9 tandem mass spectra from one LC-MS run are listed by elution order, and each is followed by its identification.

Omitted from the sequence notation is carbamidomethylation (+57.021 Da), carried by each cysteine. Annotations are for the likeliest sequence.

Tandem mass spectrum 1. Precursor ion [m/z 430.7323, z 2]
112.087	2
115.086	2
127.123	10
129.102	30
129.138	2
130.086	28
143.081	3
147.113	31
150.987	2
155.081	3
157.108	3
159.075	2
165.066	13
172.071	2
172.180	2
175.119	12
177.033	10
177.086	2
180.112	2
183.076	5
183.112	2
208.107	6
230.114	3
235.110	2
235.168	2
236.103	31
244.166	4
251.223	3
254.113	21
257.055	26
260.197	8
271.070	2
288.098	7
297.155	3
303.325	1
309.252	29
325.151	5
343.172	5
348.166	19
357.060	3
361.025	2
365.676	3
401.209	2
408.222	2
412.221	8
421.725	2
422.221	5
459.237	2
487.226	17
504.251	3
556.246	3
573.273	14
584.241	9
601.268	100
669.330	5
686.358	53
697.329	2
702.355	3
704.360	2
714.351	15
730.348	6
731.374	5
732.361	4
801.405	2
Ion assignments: 112.087 -> immonium R-NH3, 129.102 -> y1-H2O, 130.086 -> y1-NH3, 147.113 -> y1, 172.071 -> internal-GN, 235.110 -> b5-H2O 2+, 260.197 -> y2, 343.172 -> b3, 421.725 -> precursor-H2O 2+, 422.221 -> precursor-NH3 2+, 487.226 -> b5, 573.273 -> a6, 584.241 -> b6-NH3, 601.268 -> b6, 686.358 -> a7, 697.329 -> b7-NH3, 704.360 -> y7, 714.351 -> b7
Likeliest peptide: RGESGNIK
Match confidence: high, 99%
Close rivals: -
Precursor error: -1.3 ppm
Backbone bonds with an ion: 5 of 7
Precursor neutral mass: 859.450 Da

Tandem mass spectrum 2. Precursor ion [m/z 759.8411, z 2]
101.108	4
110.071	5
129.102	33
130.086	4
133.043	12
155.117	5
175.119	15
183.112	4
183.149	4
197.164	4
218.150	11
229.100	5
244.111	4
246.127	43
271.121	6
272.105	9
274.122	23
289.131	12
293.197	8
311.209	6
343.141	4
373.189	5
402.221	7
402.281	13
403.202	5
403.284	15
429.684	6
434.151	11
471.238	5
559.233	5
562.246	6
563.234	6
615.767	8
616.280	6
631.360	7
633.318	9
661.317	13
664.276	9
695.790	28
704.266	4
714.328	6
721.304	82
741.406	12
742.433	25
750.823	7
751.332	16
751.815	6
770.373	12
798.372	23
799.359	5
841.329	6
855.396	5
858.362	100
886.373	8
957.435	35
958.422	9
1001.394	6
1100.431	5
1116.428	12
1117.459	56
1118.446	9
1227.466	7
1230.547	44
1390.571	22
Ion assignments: 101.108 -> a1, 110.071 -> immonium H, 133.043 -> immonium C(cam), 175.119 -> y1, 246.127 -> internal-CL-CO, 271.121 -> b2-H2O, 272.105 -> b2-NH3, 274.122 -> internal-CL, 289.131 -> b2, 373.189 -> internal-LCV, 402.221 -> b3, 403.202 -> y3, 429.684 -> y7 2+, 434.151 -> internal-CLC, 559.233 -> y9 2+, 562.246 -> b4, 563.234 -> y4, 615.767 -> b10 2+, 633.318 -> a5, 661.317 -> b5, 664.276 -> y5, 695.790 -> y11 2+, 721.304 -> y6, 750.823 -> precursor-H2O 2+, 751.332 -> precursor-NH3 2+, 770.373 -> a6, 798.372 -> b6, 841.329 -> y7-NH3, 855.396 -> b7, 858.362 -> y7, 957.435 -> y8, 1100.431 -> y9-NH3, 1117.459 -> y9, 1230.547 -> y10, 1390.571 -> y11
Likeliest peptide: KCLCVHGTCNNR
Match confidence: high, 99%
Close rivals: -
Precursor error: +1.8 ppm
Backbone bonds with an ion: 11 of 11
Precursor neutral mass: 1517.668 Da

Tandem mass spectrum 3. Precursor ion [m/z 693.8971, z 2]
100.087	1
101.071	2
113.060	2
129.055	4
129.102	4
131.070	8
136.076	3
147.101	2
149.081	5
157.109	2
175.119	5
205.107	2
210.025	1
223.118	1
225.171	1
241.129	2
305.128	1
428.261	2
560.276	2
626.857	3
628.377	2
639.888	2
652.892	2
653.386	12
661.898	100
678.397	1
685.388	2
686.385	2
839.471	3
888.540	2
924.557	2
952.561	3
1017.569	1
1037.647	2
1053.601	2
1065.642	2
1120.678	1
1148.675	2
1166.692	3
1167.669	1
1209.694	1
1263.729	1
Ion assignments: 157.109 -> y1-H2O, 175.119 -> y1, 305.128 -> y2-NH3, 428.261 -> b4, 628.377 -> b6, 661.898 -> precursor-CH4SO 2+, 685.388 -> precursor-NH3 2+, 839.471 -> b8, 924.557 -> a9, 952.561 -> b9, 1037.647 -> a10, 1053.601 -> y10-CH4SO, 1065.642 -> b10, 1148.675 -> b11-CH4SO, 1166.692 -> y11-CH4SO
Likeliest peptide: RLTGSLPNLLM(ox)R
Match confidence: fairly high, 90%
Close rivals: -
Precursor error: -1.2 ppm
Backbone bonds with an ion: 6 of 11
Precursor neutral mass: 1385.780 Da

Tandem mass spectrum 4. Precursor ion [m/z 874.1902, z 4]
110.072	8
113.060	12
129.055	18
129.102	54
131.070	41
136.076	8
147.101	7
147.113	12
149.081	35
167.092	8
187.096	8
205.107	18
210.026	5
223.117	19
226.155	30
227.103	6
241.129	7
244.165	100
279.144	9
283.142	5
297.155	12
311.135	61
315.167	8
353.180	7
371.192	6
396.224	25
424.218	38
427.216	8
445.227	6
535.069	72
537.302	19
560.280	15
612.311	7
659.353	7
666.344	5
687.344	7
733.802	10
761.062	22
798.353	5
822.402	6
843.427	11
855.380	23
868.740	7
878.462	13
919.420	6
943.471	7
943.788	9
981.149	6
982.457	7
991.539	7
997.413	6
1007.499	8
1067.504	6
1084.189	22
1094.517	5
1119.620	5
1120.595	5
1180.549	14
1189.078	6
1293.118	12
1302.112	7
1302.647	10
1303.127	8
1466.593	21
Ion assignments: 110.072 -> immonium H, 129.102 -> y1-H2O, 147.113 -> y1, 226.155 -> y2-H2O, 244.165 -> y2, 283.142 -> a3, 311.135 -> b3, 396.224 -> a4, 424.218 -> b4, 427.216 -> internal-EPSL, 537.302 -> b5, 612.311 -> y5-H2O, 666.344 -> b6, 687.344 -> y6, 798.353 -> y14-NH3 2+, 855.380 -> y15 2+, 919.420 -> y16 2+, 943.471 -> y25 3+, 1007.499 -> b27 3+, 1084.189 -> b29 3+, 1180.549 -> y21-NH3 2+, 1189.078 -> y21 2+, 1293.118 -> y23-H2O 2+, 1302.112 -> y23 2+
Likeliest peptide: (pyro)-QAQILEPKPEPSLEIKPEQDGMEHVGRDDPK
Match confidence: fairly high, 90%
Close rivals: -
Precursor error: +3.5 ppm
Backbone bonds with an ion: 12 of 30
Precursor neutral mass: 3492.732 Da

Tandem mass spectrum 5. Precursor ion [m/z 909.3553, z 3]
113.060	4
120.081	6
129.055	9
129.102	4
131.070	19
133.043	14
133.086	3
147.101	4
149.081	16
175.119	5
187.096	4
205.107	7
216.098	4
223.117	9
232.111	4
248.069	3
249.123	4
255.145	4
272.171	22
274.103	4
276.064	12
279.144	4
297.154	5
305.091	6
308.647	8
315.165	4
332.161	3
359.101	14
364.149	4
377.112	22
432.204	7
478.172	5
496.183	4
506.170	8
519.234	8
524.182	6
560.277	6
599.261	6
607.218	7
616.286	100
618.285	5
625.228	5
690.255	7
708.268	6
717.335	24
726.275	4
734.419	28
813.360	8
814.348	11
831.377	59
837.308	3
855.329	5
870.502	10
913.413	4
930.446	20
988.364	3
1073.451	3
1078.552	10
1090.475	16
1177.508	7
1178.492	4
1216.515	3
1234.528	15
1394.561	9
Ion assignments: 120.081 -> immonium F, 133.043 -> a1, 175.119 -> y1, 216.098 -> internal-NT, 248.069 -> a2, 249.123 -> internal-TF, 255.145 -> y2-NH3, 272.171 -> y2, 274.103 -> internal-DAS, 276.064 -> b2, 297.154 -> internal-VNT-H2O, 305.091 -> internal-CGS, 308.647 -> y5 2+, 315.165 -> internal-VNT, 359.101 -> b3-H2O, 364.149 -> internal-DTF, 377.112 -> b3, 432.204 -> y3, 496.183 -> a4, 506.170 -> b4-H2O, 519.234 -> y4, 524.182 -> b4, 599.261 -> y5-NH3, 607.218 -> b5-H2O, 616.286 -> y5, 625.228 -> b5, 708.268 -> b6-H2O, 717.335 -> y6, 726.275 -> b6, 813.360 -> y7-H2O, 814.348 -> y7-NH3, 831.377 -> y7, 855.329 -> b7-H2O, 913.413 -> y8-NH3, 930.446 -> y8, 988.364 -> b8, 1073.451 -> y9-NH3, 1090.475 -> y9, 1177.508 -> y10, 1216.515 -> y11-H2O, 1234.528 -> y11, 1394.561 -> y12
Likeliest peptide: CDTFTTFDASGECGSCVNTPSCPR
Match confidence: high, 99%
Close rivals: -
Precursor error: -2.6 ppm
Backbone bonds with an ion: 18 of 23
Precursor neutral mass: 2725.044 Da

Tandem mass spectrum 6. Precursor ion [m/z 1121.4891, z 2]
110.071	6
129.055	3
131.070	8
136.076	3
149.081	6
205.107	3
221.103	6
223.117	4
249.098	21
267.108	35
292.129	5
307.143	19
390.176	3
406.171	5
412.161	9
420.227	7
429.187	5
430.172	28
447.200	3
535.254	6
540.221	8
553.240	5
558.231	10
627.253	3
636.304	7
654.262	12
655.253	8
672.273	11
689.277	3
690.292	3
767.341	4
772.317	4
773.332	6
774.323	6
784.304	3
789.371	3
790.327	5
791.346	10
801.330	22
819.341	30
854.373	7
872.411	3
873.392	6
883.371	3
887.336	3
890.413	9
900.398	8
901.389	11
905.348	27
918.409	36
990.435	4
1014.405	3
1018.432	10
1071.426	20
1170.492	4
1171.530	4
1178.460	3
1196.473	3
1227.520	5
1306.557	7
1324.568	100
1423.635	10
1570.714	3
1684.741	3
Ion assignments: 110.071 -> immonium H, 136.076 -> immonium Y, 249.098 -> b2-H2O, 267.108 -> b2, 292.129 -> internal-YQ, 307.143 -> y2, 390.176 -> internal-QNF, 406.171 -> internal-YQN, 412.161 -> b3-H2O, 420.227 -> y3, 429.187 -> internal-HYQ, 430.172 -> b3, 535.254 -> y4, 540.221 -> b4-H2O, 553.240 -> internal-YQNF, 558.231 -> b4, 636.304 -> y5, 654.262 -> b5-H2O, 655.253 -> b5-NH3, 672.273 -> b5, 767.341 -> y6, 791.346 -> a6, 801.330 -> b6-H2O, 819.341 -> b6, 854.373 -> y7, 890.413 -> a7, 900.398 -> b7-H2O, 901.389 -> b7-NH3, 918.409 -> b7, 1014.405 -> y8, 1071.426 -> y9, 1170.492 -> y10, 1227.520 -> y11, 1306.557 -> y12-H2O, 1324.568 -> y12, 1423.635 -> y13, 1570.714 -> y14, 1684.741 -> y15
Likeliest peptide: EHYQNFVPGVGCSMTDICK
Match confidence: high, 99%
Close rivals: -
Precursor error: -0.7 ppm
Backbone bonds with an ion: 16 of 18
Precursor neutral mass: 2240.964 Da

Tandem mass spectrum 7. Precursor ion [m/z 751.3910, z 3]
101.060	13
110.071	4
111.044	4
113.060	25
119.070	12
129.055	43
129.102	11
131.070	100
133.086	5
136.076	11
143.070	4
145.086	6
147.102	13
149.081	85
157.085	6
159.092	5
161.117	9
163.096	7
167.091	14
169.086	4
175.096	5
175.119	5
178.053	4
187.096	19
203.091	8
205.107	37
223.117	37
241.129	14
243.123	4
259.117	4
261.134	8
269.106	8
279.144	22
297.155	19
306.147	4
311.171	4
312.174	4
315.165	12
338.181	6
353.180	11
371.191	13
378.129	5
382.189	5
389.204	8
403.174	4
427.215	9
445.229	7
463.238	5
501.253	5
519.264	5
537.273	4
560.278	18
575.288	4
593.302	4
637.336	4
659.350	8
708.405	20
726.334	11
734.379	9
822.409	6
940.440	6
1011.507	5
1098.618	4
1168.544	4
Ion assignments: 110.071 -> immonium H, 136.076 -> immonium Y, 175.119 -> y1, 269.106 -> b2, 338.181 -> y2, 382.189 -> b3, 940.440 -> y8, 1168.544 -> y10
Likeliest peptide: MHLYLGAAKVEVGTEVTDYR
Match confidence: fairly high, 90%
Close rivals: -
Precursor error: +9.1 ppm
Backbone bonds with an ion: 6 of 19
Precursor neutral mass: 2251.151 Da

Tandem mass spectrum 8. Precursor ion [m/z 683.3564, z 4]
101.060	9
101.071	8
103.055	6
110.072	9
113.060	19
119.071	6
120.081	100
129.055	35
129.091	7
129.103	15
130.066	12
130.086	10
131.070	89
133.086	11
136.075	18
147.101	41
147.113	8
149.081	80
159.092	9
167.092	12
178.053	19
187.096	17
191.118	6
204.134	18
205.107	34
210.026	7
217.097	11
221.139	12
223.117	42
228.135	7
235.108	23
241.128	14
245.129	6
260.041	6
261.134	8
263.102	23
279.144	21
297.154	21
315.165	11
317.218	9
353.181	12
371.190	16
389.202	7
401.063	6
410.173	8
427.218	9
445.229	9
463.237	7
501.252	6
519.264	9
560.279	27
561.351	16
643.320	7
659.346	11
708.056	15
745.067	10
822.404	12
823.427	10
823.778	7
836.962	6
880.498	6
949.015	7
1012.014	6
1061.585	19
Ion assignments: 101.071 -> immonium Q, 110.072 -> immonium H, 120.081 -> immonium F, 129.103 -> y1-H2O, 130.086 -> y1-NH3, 147.113 -> y1, 204.134 -> y2, 235.108 -> a2, 263.102 -> b2, 297.154 -> internal-AQP, 317.218 -> y3, 410.173 -> b3, 708.056 -> y19 3+, 880.498 -> y16 2+, 949.015 -> y17 2+, 1061.585 -> y19 2+
Likeliest peptide: FDFAQPQHSHVPREPPVSLPFLGK
Match confidence: fairly high, 90%
Close rivals: -
Precursor error: -4.1 ppm
Backbone bonds with an ion: 8 of 23
Precursor neutral mass: 2729.396 Da

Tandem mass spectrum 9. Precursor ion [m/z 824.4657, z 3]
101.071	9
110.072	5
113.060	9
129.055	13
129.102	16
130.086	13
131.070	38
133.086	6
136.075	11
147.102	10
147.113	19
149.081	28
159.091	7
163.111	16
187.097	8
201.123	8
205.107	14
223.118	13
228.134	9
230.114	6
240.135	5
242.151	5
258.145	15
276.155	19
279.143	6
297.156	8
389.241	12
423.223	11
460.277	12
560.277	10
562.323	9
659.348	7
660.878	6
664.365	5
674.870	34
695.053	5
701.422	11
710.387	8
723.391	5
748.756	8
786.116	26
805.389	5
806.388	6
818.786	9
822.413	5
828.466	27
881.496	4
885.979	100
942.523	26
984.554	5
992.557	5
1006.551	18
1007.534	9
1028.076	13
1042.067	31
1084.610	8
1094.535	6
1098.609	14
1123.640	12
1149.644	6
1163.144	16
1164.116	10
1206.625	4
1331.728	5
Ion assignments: 101.071 -> immonium Q, 129.102 -> y1-H2O, 130.086 -> y1-NH3, 147.113 -> y1, 201.123 -> a2, 242.151 -> internal-LQ, 258.145 -> y2-H2O, 276.155 -> y2, 389.241 -> y3, 423.223 -> internal-PPLD, 460.277 -> y4, 562.323 -> y10 2+, 664.365 -> internal-PPLDLQ, 674.870 -> b13 2+, 701.422 -> y6, 710.387 -> b6, 723.391 -> b14 2+, 786.116 -> y22 3+, 818.786 -> precursor-NH3 3+, 828.466 -> b16 2+, 881.496 -> y17 2+, 885.979 -> b17 2+, 942.523 -> b18 2+, 1006.551 -> b19 2+, 1042.067 -> b20 2+, 1098.609 -> b21 2+, 1123.640 -> y10, 1163.144 -> b22 2+
Likeliest peptide: DLPRVEGRPGASLPPLDLQALEK
Match confidence: fairly high, 90%
Close rivals: -
Precursor error: +8.4 ppm
Backbone bonds with an ion: 11 of 22
Precursor neutral mass: 2470.375 Da

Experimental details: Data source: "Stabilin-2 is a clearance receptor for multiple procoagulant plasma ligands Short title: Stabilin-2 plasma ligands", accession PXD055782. Species of origin: Homo sapiens. Digestion: trypsin. The measurements used Q Exactive as the mass spectrometer and HCD for fragmentation.